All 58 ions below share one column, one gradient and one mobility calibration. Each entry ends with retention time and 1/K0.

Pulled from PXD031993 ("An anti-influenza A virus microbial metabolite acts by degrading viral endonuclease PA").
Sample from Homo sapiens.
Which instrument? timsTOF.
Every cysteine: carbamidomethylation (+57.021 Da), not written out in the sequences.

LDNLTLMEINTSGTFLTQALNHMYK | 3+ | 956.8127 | 89.2 min | 1.054
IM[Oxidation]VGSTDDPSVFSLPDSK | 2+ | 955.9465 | 59.6 min | 1.129
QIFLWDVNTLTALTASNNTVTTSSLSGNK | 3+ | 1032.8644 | 87.2 min | 1.084
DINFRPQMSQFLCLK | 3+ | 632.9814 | 73.9 min | 0.850
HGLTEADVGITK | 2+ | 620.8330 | 23.3 min | 0.937
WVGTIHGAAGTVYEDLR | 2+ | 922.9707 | 49.5 min | 1.142
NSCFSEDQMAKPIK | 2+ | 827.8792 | 25.3 min | 1.112
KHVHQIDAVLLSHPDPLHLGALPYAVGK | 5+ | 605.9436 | 59.7 min | 0.977
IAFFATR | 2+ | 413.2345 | 46.1 min | 0.763
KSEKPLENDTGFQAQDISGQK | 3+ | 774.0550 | 25.3 min | 0.919
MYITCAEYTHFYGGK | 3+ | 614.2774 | 47.3 min | 0.907
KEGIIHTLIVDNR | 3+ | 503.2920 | 33.4 min | 0.840
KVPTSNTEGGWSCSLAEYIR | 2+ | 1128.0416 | 58.2 min | 1.228
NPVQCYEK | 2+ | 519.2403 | 12.1 min | 0.868
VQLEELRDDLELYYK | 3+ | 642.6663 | 69.3 min | 0.894
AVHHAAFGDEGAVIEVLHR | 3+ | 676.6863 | 42.2 min | 0.978
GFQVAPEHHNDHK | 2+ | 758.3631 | 7.7 min | 1.030
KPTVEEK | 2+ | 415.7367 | 6.0 min | 0.790
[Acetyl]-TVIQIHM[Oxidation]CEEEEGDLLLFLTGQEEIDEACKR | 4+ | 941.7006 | 74.9 min | 1.117
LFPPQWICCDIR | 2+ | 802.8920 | 72.9 min | 1.079
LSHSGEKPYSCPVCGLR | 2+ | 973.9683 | 19.6 min | 1.133
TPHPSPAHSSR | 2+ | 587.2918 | 6.3 min | 0.897
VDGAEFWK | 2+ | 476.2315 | 41.5 min | 0.797
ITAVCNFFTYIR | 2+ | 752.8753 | 77.9 min | 1.027
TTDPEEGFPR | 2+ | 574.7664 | 24.1 min | 0.882
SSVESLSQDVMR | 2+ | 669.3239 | 40.2 min | 0.975
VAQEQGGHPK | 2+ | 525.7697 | 3.5 min | 0.870
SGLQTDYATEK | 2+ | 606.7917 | 17.8 min | 0.906
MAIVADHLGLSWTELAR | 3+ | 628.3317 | 74.0 min | 0.868
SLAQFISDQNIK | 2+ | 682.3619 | 54.5 min | 0.977
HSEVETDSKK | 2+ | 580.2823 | 2.2 min | 0.910
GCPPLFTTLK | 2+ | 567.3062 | 52.0 min | 0.895
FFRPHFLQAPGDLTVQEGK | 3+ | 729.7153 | 53.2 min | 0.919
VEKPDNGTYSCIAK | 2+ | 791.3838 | 20.9 min | 1.043
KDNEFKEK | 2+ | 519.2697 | 6.2 min | 0.845
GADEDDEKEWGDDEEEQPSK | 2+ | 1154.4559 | 17.5 min | 1.190
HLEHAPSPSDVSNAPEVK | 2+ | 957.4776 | 20.5 min | 1.141
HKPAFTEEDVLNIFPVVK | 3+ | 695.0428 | 71.6 min | 0.913
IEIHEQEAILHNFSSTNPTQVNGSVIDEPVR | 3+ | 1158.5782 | 60.5 min | 1.116
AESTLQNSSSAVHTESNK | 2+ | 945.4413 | 9.5 min | 1.132
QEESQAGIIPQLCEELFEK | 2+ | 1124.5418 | 80.6 min | 1.246
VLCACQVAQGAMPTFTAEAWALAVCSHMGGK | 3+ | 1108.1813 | 85.1 min | 1.238
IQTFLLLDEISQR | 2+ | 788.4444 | 81.2 min | 1.060
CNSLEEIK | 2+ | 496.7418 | 19.5 min | 0.855
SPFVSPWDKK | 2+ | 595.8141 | 35.9 min | 0.924
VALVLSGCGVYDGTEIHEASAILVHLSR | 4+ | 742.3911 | 79.9 min | 1.019
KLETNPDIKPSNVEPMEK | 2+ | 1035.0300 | 26.6 min | 1.177
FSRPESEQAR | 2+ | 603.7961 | 7.7 min | 0.927
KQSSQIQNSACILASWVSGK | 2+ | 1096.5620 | 66.1 min | 1.229
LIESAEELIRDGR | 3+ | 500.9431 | 41.7 min | 0.813
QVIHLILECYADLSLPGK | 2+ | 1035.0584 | 78.9 min | 1.244
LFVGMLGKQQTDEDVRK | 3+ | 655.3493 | 30.4 min | 0.940
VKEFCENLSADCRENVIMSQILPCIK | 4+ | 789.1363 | 69.9 min | 1.013
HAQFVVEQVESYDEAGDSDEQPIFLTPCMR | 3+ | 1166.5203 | 73.4 min | 1.097
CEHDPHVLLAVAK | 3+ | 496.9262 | 28.8 min | 0.885
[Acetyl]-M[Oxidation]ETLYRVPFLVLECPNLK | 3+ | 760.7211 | 89.3 min | 0.916
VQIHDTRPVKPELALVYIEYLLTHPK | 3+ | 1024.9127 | 83.9 min | 1.269
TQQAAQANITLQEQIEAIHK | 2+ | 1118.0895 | 47.4 min | 1.336